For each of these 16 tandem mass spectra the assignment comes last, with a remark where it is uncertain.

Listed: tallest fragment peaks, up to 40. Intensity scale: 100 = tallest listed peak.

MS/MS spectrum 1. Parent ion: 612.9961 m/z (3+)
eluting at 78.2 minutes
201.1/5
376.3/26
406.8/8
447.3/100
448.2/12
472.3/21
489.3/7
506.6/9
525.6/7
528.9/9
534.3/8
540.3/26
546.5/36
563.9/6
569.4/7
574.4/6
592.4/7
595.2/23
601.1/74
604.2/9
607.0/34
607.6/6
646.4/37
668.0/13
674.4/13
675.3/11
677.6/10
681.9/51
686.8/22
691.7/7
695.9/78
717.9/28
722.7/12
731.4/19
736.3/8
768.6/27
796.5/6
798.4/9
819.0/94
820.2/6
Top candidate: SLTTSQYLMHEVAK(+229.16)
Estimated confidence: 0.99
Modifications: a TMT 6/10/11-plex tag on K14; Calculated mass: 1835.9654 Da; Precursor error: +0.6 ppm; Order not shown by the fragments: S1-L2, Q6-Y7, L8-M9, H10-E11
Fragment assignments: 201.1 [b2]; 376.3 [y1]; 406.8 [y5^2+]; 447.3 [y2]; 448.2 [y2 iso1]; 472.3 [b5-H2O or y6^2+]; 528.9 [y7^2+]; 546.5 [y3]; 607.0 [precursor-H2O^3+]; 646.4 [b11^2+]; 674.4 [y9^2+]; 686.8 [b12-H2O^2+]; 695.9 [b12^2+]; 717.9 [y10^2+]; 731.4 [b13^2+]; 768.6 [y11^2+]; 819.0 [y12^2+]

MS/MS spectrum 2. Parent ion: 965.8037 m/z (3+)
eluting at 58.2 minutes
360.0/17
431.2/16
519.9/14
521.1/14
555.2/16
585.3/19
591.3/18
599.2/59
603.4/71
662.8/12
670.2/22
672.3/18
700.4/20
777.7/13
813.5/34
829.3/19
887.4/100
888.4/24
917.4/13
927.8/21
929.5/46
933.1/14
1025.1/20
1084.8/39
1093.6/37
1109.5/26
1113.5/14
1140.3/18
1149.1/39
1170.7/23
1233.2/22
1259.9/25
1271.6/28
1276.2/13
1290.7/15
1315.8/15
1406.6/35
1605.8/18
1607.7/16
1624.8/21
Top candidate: (+229.16)-SAAGSPPAVAAAGSGN(+0.98)GAGGGGGVGC(+57.02)APAAGAGR
Estimated confidence: 0.80
Fragment assignments: 431.2 [y5]; 519.9 [b10^2+]; 585.3 [b5-H2O]; 599.2 [y7]; 603.4 [b5]; 670.2 [y8]; 700.4 [b6]; 777.7 [b17^2+]; 887.4 [y10]; 888.4 [y10 iso1]; 929.5 [y24^2+]; 1109.5 [b11]; 1113.5 [b26^2+]; 1140.3 [b27-H2O^2+]; 1149.1 [b27^2+]; 1233.2 [b29^2+]; 1271.6 [y16]; 1624.8 [b18]

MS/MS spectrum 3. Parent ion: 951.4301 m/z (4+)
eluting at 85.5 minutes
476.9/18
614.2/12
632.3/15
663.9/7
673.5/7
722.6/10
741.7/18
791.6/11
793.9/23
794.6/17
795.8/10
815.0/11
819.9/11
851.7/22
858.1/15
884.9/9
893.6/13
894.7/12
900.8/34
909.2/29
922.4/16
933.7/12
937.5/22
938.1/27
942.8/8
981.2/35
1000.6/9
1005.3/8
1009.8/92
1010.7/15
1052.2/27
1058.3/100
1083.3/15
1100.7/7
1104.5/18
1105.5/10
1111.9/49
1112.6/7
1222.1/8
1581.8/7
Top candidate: QGSGSSQPM(+15.99)EVQEGYGFGSGDDPYSSAEPHVSGVK(+229.16)
Estimated confidence: 0.99
Modifications: oxidation on M9 and a TMT 6/10/11-plex tag on K35; Calculated mass: 3801.6903 Da; Precursor error: +0.3 ppm; Order not shown by the fragments: Q1-Q7, P8-E10, G14-Y15, P23-Y24, S25-E28, P29-K35
Fragment assignments: 476.9 [y7^2+]; 614.2 [b7-H2O]; 632.3 [b7]; 663.9 [y11^2+]; 673.5 [y18^3+]; 722.6 [y19^3+]; 741.7 [y20^3+]; 791.6 [b15^2+]; 793.9 [y13^2+]; 815.0 [y22^3+]; 819.9 [b16^2+]; 858.1 [y23^3+]; 893.6 [b17^2+]; 900.8 [y24^3+]; 909.2 [y15^2+]; 933.7 [y25^3+]; 937.5 [y16^2+]; 981.2 [y17^2+]; 1000.6 [y18-H2O^2+]; 1005.3 [b10]; 1009.8 [y18^2+]; 1058.3 [y28^3+]; 1083.3 [y19^2+]; 1104.5 [b11]; 1105.5 [b11 iso1]; 1111.9 [y20^2+]; 1222.1 [y22^2+]; 1581.8 [b15]

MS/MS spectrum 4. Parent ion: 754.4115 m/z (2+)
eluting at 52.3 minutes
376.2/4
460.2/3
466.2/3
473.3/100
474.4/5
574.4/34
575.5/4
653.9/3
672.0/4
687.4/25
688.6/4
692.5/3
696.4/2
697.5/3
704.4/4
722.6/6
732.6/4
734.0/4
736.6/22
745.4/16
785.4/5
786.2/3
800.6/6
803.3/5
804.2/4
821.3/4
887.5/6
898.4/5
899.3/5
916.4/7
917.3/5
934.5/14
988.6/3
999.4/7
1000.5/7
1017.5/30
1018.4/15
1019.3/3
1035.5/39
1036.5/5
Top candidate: NSSSSGTSLLTPK(+229.16)
Estimated confidence: 0.99
Modifications: a TMT 6/10/11-plex tag on K13; Calculated mass: 1506.8092 Da; Precursor error: -0.5 ppm; Order not shown by the fragments: S5-G6, P12-K13
Fragment assignments: 376.2 [b4]; 473.3 [y2]; 474.4 [y2 iso1]; 574.4 [y3]; 575.5 [y3 iso1]; 653.9 [y11^2+]; 687.4 [y4]; 688.6 [y4 iso1]; 697.5 [y12^2+]; 745.4 [precursor-H2O^2+]; 800.6 [y5]; 803.3 [b9-H2O]; 821.3 [b9]; 887.5 [y6]; 916.4 [b10-H2O]; 917.3 [b10-H2O iso1]; 934.5 [b10]; 988.6 [y7]; 1017.5 [b11-H2O]; 1035.5 [b11]; 1036.5 [b11 iso1]

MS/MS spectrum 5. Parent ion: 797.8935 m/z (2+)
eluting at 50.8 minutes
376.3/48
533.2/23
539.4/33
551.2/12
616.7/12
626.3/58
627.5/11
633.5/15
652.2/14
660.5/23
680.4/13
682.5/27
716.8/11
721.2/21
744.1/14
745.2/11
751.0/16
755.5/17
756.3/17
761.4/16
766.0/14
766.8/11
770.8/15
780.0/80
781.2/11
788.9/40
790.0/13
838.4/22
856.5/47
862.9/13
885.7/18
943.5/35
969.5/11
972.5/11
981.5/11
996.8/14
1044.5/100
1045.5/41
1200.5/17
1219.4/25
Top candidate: GSSYGVTSTESYK(+229.16)
Estimated confidence: 0.99
Modifications: a TMT 6/10/11-plex tag on K13; Calculated mass: 1593.7725 Da; Precursor error: -0.0 ppm; Order not shown by the fragments: G1-S3, G5-V6
Fragment assignments: 376.3 [y1]; 533.2 [b6-H2O]; 539.4 [y2]; 551.2 [b6]; 626.3 [y3]; 627.5 [y3 iso1]; 652.2 [b7]; 682.5 [y10^2+]; 721.2 [b8-H2O]; 755.5 [y4]; 788.9 [precursor-H2O^2+]; 838.4 [y5-H2O]; 856.5 [y5]; 943.5 [y6]; 969.5 [b10]; 1044.5 [y7]; 1045.5 [y7 iso1]; 1200.5 [y9]; 1219.4 [b12]

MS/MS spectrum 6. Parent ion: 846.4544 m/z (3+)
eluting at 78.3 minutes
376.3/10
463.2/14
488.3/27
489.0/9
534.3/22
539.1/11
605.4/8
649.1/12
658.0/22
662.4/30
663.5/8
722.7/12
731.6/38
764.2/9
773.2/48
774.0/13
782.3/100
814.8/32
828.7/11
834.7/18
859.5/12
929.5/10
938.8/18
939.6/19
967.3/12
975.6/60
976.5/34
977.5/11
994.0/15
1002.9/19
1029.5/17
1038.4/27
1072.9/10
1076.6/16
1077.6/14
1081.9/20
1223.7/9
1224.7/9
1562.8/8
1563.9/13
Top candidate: DTSK(+229.16)PTPGTSLFTPSEGAASK(+229.16)
Estimated confidence: 0.90
Modifications: a TMT 6/10/11-plex tag on K4 and a TMT 6/10/11-plex tag on K21; Calculated mass: 2536.3426 Da; Precursor error: -0.5 ppm; Order not shown by the fragments: D1-T6, P7-L11, P14-E16
Fragment assignments: 376.3 [y1]; 463.2 [y2]; 488.3 [y8^2+]; 534.3 [y3]; 605.4 [y4]; 649.1 [b11-H2O^2+]; 658.0 [b11^2+]; 662.4 [y5]; 663.5 [y5 iso1]; 731.6 [b12^2+]; 773.2 [b13-H2O^2+]; 782.3 [b13^2+]; 859.5 [b6]; 929.5 [b16-H2O^2+]; 938.8 [b16^2+ or y17^2+]; 967.3 [b17^2+]; 975.6 [y8]; 976.5 [y8 iso1]; 1002.9 [b18^2+]; 1038.4 [b19^2+]; 1076.6 [y9]; 1081.9 [b20^2+]; 1223.7 [y10]; 1562.8 [b13]

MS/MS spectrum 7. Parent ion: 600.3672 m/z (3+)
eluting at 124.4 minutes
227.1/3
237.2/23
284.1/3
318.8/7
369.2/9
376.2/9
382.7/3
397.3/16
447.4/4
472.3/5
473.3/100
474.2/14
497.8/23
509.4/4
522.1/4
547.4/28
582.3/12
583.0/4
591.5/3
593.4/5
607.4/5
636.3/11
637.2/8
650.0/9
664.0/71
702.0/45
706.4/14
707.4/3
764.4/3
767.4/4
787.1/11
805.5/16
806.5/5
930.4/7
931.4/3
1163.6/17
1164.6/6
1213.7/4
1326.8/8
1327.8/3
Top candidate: ILGIPVIVTEQYPK(+229.16)
Estimated confidence: 0.99
Modifications: a TMT 6/10/11-plex tag on K14; Calculated mass: 1798.0807 Da; Precursor error: -0.5 ppm; Order not shown by the fragments: P5-V6
Fragment assignments: 227.1 [b2]; 237.2 [y2^2+]; 284.1 [b3]; 318.8 [y3^2+]; 369.2 [a4]; 376.2 [y1]; 382.7 [y4^2+]; 397.3 [b4]; 447.4 [y5^2+]; 473.3 [y2]; 474.2 [y2 iso1]; 497.8 [y6^2+]; 509.4 [b10-H2O^2+]; 547.4 [y7^2+]; 582.3 [b11^2+]; 593.4 [b6]; 636.3 [y3]; 664.0 [b12^2+]; 702.0 [y10^2+]; 706.4 [b7]; 707.4 [b7 iso1]; 764.4 [y4]; 787.1 [y12^2+]; 805.5 [b8]; 806.5 [b8 iso1]; 1163.6 [b11]; 1164.6 [b11 iso1]; 1326.8 [b12]; 1327.8 [b12 iso1]

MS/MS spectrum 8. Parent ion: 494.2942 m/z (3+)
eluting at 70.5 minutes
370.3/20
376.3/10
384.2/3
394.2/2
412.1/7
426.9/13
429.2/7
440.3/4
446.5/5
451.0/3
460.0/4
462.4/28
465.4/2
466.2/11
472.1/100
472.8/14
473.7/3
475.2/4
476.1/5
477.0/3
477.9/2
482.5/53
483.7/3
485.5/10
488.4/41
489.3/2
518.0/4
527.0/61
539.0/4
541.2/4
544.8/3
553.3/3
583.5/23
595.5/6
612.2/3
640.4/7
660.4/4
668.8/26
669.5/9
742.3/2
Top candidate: GSGNLEAIHIIK(+229.16)
Estimated confidence: 0.99
Modifications: a TMT 6/10/11-plex tag on K12; Calculated mass: 1479.8612 Da; Precursor error: -0.3 ppm; Order not shown by the fragments: G1-S2, H9-I11
Fragment assignments: 370.3 [y4^2+]; 376.3 [y1]; 426.9 [y5^2+]; 429.2 [b5]; 462.4 [y6^2+]; 488.4 [precursor-H2O^3+]; 527.0 [y7^2+]; 583.5 [y8^2+]; 640.4 [y9^2+]; 668.8 [y10^2+]; 742.3 [b8]

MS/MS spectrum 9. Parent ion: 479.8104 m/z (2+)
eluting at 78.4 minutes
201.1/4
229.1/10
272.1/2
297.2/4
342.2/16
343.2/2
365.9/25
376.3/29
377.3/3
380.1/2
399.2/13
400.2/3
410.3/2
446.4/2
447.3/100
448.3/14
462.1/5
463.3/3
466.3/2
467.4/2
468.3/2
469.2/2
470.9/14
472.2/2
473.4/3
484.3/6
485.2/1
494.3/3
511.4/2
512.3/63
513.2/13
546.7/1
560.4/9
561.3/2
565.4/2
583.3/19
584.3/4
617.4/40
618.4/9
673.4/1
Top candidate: DLIGIAK(+229.16)
Estimated confidence: 0.98
Modifications: a TMT 6/10/11-plex tag on K7; Calculated mass: 957.6062 Da; Precursor error: +0.1 ppm; Order not shown by the fragments: D1-L2
Fragment assignments: 201.1 [a2]; 229.1 [b2]; 342.2 [b3]; 365.9 [y5^2+]; 376.3 [y1]; 377.3 [y1 iso1]; 399.2 [b4]; 400.2 [b4 iso1]; 447.3 [y2]; 448.3 [y2 iso1]; 470.9 [precursor-H2O^2+]; 484.3 [a5]; 494.3 [b5-H2O]; 512.3 [b5]; 513.2 [b5 iso1]; 560.4 [y3]; 561.3 [y3 iso1]; 565.4 [b6-H2O]; 583.3 [b6]; 584.3 [b6 iso1]; 617.4 [y4]; 618.4 [y4 iso1]

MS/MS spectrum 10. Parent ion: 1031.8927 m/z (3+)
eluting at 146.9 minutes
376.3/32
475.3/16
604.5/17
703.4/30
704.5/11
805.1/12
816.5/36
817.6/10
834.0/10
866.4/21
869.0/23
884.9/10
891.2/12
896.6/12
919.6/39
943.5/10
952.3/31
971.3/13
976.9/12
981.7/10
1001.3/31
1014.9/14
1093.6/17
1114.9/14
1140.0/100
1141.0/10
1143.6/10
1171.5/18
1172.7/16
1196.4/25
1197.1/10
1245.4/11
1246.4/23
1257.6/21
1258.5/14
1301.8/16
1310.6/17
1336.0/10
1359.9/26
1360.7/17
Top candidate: QNQPTAIIQVEDQNTGAIENIIVEVK(+229.16)
Estimated confidence: 0.90
Modifications: a TMT 6/10/11-plex tag on K26; Calculated mass: 3092.6556 Da; Precursor error: +0.2 ppm; Order not shown by the fragments: Q1-I7, Q9-V10, E11-I21, V23-E24
Fragment assignments: 376.3 [y1]; 475.3 [y2]; 703.4 [y4]; 704.5 [y4 iso1]; 816.5 [y5]; 817.6 [y5 iso1]; 866.4 [b8]; 952.3 [b18-H2O^2+]; 1001.3 [y16^2+]; 1093.6 [b10]; 1114.9 [y18^2+]; 1140.0 [b21^2+]; 1171.5 [y19^2+]; 1196.4 [b22^2+]; 1310.6 [b24^2+]; 1359.9 [b25^2+]

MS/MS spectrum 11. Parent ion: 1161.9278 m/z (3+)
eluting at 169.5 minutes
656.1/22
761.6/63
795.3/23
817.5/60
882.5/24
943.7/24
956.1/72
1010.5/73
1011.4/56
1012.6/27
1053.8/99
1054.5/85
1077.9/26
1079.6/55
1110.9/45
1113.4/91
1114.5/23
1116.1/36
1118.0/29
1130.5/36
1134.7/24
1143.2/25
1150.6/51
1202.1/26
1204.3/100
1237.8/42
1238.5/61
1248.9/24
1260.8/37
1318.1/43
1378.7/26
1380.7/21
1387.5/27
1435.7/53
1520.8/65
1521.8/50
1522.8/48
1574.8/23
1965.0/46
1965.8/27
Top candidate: FGGQLLSFDIGDQPVFEIPLSNVSQC(+57.02)TTGK(+229.16)
Estimated confidence: 0.90
Modifications: carbamidomethylation on C26 and a TMT 6/10/11-plex tag on K30; Calculated mass: 3482.7595 Da; Precursor error: +0.6 ppm; Order not shown by the fragments: F1-F8, D9-D12, P14-V15, F16-E17, P19-L20, S21-V23, S24-Q25, C26-K30
Fragment assignments: 656.1 [y10^2+]; 795.3 [y5]; 817.5 [y13^2+]; 1010.5 [y7]; 1011.4 [y7 iso1]; 1053.8 [y17^2+]; 1118.0 [y18^2+]; 1237.8 [b23^2+]; 1318.1 [y22^2+]; 1378.7 [b13]; 1520.8 [y12]; 1521.8 [y12 iso1]; 1574.8 [b15]

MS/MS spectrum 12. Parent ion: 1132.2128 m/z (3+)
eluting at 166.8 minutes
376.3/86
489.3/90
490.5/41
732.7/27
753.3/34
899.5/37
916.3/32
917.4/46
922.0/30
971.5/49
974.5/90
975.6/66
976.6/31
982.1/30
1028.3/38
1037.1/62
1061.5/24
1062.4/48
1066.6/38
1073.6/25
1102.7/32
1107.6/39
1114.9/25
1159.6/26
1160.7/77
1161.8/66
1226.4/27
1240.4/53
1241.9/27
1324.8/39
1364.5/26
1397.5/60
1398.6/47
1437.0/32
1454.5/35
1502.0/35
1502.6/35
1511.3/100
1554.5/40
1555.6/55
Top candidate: YM(+15.99)NNITYYFDNVSSTELYSVDQELLK(+229.16)
Estimated confidence: 0.90
Modifications: oxidation on M2 and a TMT 6/10/11-plex tag on K26; Calculated mass: 3393.6165 Da; Precursor error: +0.0 ppm; Order not shown by the fragments: Y1-T6, Y8-F9, D10-V12, S13-E16, L17-Y18, D21-E23
Fragment assignments: 376.3 [y1]; 489.3 [y2]; 753.3 [b6]; 916.3 [b7]; 974.5 [y6]; 975.6 [y6 iso1]; 1061.5 [b8-H2O]; 1062.4 [b8-NH3]; 1073.6 [y7]; 1160.7 [y8]; 1161.8 [y8 iso1]; 1226.4 [b9]; 1240.4 [y19^2+]; 1397.5 [b23^2+]; 1437.0 [y10]; 1554.5 [b12]

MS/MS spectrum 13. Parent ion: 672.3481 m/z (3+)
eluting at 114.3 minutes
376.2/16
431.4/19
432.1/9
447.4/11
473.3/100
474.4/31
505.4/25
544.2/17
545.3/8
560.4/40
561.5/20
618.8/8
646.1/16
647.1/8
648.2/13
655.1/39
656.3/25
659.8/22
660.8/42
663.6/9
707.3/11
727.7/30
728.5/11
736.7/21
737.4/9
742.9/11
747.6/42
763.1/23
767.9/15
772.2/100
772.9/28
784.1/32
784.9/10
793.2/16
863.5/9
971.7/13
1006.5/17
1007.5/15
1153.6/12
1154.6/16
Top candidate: SGQSALYDALFSSQSPK(+229.16)
Estimated confidence: 0.99
Modifications: a TMT 6/10/11-plex tag on K17; Calculated mass: 2014.0210 Da; Precursor error: +0.7 ppm; Order not shown by the fragments: S1-A5, D8-A9, S12-Q14
Fragment assignments: 376.2 [y1]; 447.4 [b9^2+]; 473.3 [y2]; 474.4 [y2 iso1]; 505.4 [y7^2+]; 544.2 [b6]; 545.3 [b6 iso1]; 560.4 [y3]; 561.5 [y3 iso1]; 655.1 [y10^2+]; 707.3 [b7]; 736.7 [y11^2+]; 772.2 [b15^2+]; 784.1 [y12-H2O^2+]; 793.2 [y12^2+]; 1006.5 [b10]; 1153.6 [b11]

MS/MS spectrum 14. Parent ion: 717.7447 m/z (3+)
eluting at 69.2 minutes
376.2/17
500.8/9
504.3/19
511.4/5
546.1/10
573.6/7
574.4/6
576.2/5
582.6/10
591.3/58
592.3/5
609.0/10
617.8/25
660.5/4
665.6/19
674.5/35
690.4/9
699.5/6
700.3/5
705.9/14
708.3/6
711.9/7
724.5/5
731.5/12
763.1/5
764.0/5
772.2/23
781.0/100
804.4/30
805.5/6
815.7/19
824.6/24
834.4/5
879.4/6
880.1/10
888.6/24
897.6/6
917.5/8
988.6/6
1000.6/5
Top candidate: K(+229.16)VDGSVNAYAINVSQK(+229.16)
Estimated confidence: 0.55
Also possible: (+229.16)-KVDGSVNAYAINVSQK(+229.16) (0.40)
Too few site-determining ions to place the modification firmly.
Fragment assignments (top candidate): 376.2 [y1]; 500.8 [b8^2+]; 504.3 [y2]; 576.2 [y8^2+]; 582.6 [b9^2+]; 591.3 [y3]; 592.3 [y3 iso1]; 609.0 [b10-H2O^2+]; 617.8 [b10^2+]; 665.6 [b11-H2O^2+]; 674.5 [b11^2+]; 690.4 [y4]; 731.5 [b12^2+]; 781.0 [b13^2+]; 804.4 [y5]; 805.5 [y5 iso1]; 824.6 [b14^2+]; 879.4 [b15-H2O^2+]; 888.6 [b15^2+ or y15-H2O^2+]; 897.6 [y15^2+]; 917.5 [y6]; 988.6 [y7]; 1000.6 [b8]

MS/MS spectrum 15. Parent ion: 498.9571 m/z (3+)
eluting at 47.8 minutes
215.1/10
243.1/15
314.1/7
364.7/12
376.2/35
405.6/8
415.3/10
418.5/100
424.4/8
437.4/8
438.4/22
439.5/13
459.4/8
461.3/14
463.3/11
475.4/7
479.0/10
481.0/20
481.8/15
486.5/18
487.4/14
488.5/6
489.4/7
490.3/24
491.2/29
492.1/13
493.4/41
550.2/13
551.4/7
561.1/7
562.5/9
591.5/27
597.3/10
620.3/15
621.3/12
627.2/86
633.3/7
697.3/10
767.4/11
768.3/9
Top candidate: LEAGK(+229.16)FEDK(+229.16)
Estimated confidence: 0.99
Modifications: a TMT 6/10/11-plex tag on K5 and a TMT 6/10/11-plex tag on K9; Calculated mass: 1493.8495 Da; Precursor error: -0.0 ppm; Order not shown by the fragments: L1-E2, G4-K5
Fragment assignments: 215.1 [a2]; 243.1 [b2]; 314.1 [b3]; 364.7 [b5^2+]; 376.2 [y1]; 418.5 [y7^3+]; 438.4 [b6^2+]; 491.2 [y2]; 492.1 [y2 iso1]; 591.5 [y6^2+]; 620.3 [y3]; 627.2 [y7^2+]; 767.4 [y4]

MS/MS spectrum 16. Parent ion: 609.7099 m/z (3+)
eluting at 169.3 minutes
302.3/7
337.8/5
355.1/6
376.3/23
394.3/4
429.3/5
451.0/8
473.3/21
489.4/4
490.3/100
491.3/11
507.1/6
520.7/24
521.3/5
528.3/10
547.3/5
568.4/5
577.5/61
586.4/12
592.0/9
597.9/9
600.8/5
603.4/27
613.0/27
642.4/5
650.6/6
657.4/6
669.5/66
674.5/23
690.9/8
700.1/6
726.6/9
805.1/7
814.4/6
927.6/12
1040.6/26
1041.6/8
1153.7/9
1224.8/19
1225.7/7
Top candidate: LSDLVNTAILIALNK(+229.16)
Estimated confidence: 0.99
Modifications: a TMT 6/10/11-plex tag on K15; Calculated mass: 1826.1080 Da; Precursor error: -0.1 ppm; Order not shown by the fragments: L1-L4, T7-A8
Fragment assignments: 302.3 [y3^2+]; 337.8 [y4^2+]; 376.3 [y1]; 394.3 [y5^2+]; 429.3 [b4]; 451.0 [y6^2+]; 473.3 [y2-NH3]; 490.3 [y2]; 491.3 [y2 iso1]; 520.7 [b10^2+]; 528.3 [b5]; 568.4 [b11-H2O^2+]; 577.5 [b11^2+]; 586.4 [y3-NH3]; 603.4 [y3]; 613.0 [b12^2+]; 642.4 [b6]; 650.6 [y10^2+]; 657.4 [y4-NH3]; 669.5 [b13^2+]; 674.5 [y4]; 700.1 [y11^2+]; 726.6 [b14^2+]; 805.1 [y13-H2O^2+]; 814.4 [b8]; 927.6 [b9]; 1040.6 [b10]; 1041.6 [b10 iso1]; 1153.7 [b11]; 1224.8 [b12]; 1225.7 [b12 iso1]

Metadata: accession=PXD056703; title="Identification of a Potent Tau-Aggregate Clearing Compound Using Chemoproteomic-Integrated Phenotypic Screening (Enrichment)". Taxonomy: Homo sapiens. Experimental condition: strain: SH-SY5Y; material: cell lysate; extract: streptavidin enrichment of probe-labelled proteins. The protease here was trypsin. Instrument: Orbitrap Fusion Lumos, CID. Fragment masses are of low resolution, good to about 0.5 m/z.